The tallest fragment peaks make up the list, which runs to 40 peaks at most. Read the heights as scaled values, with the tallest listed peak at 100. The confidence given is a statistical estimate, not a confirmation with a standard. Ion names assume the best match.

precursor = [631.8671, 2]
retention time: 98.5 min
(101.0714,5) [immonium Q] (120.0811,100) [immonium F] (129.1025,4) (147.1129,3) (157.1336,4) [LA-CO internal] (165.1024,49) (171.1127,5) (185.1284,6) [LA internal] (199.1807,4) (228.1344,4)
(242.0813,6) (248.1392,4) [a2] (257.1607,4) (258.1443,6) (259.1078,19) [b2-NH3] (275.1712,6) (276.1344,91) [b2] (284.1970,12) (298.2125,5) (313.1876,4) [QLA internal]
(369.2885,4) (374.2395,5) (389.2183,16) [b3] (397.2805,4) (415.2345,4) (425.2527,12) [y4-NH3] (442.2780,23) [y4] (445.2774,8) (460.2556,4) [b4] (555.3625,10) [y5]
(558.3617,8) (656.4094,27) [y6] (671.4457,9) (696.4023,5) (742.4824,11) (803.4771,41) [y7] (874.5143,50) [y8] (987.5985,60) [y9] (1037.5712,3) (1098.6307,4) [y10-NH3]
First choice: FQLAFTLPLRG
Confidence: secure, 99%
Mods: none; Molecular formula: C61H95N15O14; Calculated mass: 1261.7183 Da; Share of listed intensity explained: 74%; Backbone bonds with an ion: 6 of 10; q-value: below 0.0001; Source protein: TssC1 N-terminal domain-containing protein (MXAN_0113, Q1DG27); Protein's organism: Myxococcus xanthus; Measured neutral mass: 1261.720 Da; Residues the ladder does not order: F1-Q2, P8-G11
Another precursor seems to contribute: IGLIGGGQIGGNLALLAVQK (3+), giving y1 147.1129, b2 171.1127, y2 275.1712, b3 284.1970, y3 374.2395, b4 397.2805, y4 445.2774, y5 558.3617, y6 671.4457, b8 696.4023, y7 742.4824, b12 1037.5712

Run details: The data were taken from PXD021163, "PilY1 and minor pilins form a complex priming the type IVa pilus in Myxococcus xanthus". The biological source of the sample is Myxococcus xanthus DK 1622. Proteins were subjected to digestion with trypsin. The spectra were recorded on Q Exactive.